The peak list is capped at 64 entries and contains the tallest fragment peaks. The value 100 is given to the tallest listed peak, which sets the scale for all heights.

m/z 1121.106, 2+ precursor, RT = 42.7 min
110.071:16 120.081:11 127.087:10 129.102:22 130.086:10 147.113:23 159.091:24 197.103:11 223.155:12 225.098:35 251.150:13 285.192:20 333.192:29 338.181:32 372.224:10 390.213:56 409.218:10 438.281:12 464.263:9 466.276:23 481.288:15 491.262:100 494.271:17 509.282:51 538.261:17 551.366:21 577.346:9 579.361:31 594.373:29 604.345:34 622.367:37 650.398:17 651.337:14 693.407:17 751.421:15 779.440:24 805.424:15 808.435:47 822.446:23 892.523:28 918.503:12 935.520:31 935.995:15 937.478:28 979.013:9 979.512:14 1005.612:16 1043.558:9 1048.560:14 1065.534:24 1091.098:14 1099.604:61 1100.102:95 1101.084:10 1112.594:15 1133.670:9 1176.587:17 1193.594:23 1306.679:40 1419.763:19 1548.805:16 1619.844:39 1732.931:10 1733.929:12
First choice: IK(carb)SHIAEILQQEGFITGWK (prob. 90%)
Formula: C103H161N27O29 | Monoisotopic mass: 2240.1954 Da | Intensity explained: 65% | Backbone bonds with an ion: 17 of 18 | Organism: Streptomyces coelicolor | Measured neutral mass: 2240.197 Da | Residues the ladder does not order: I1-K2
Identified fragments: 491.262 = y4+; 390.213 = y3+; 509.282 = b4+; 808.435 = y7+; 1306.679 = y11+; 1619.844 = y14+; 622.367 = b5+; 225.098 = internal SH; 604.345 = y5+; 338.181 = internal SHI; 594.373 = a5+; 333.192 = y2+; 937.478 = y8+; 159.091 = Imm-W; 1065.534 = y9+; 147.113 = y1+; 1193.594 = y10+; 822.446 = b7+; 129.102 = y1-H2O+; 285.192 = b2+; 1419.763 = y12+; 693.407 = b6+; 110.071 = Imm-H; 1548.805 = y13+; 1112.594 = precursor-NH3++; 805.424 = b7-NH3+; 481.288 = a4+; 751.421 = y6+; 979.512 = y17++ isotope; 251.150 = internal HI; 223.155 = internal HI-CO; 1733.929 = b15-NH3+; 918.503 = b8-NH3+; 197.103 = internal SH-CO; 120.081 = Imm-F; 1732.931 = y15+; 409.218 = internal SHIA; 372.224 = b3+; 130.086 = y1-NH3+; 979.013 = y17++

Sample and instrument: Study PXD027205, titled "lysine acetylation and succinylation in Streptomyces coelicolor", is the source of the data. Species: Streptomyces coelicolor. Recorded for this sample: strain: M145; material: mycelium cells; medium: TSB with 50 mM glucose; time: log phase, 2 days. Enzyme used for proteolysis: trypsin. Note that the data were acquired on Q Exactive HF-X with HCD fragmentation.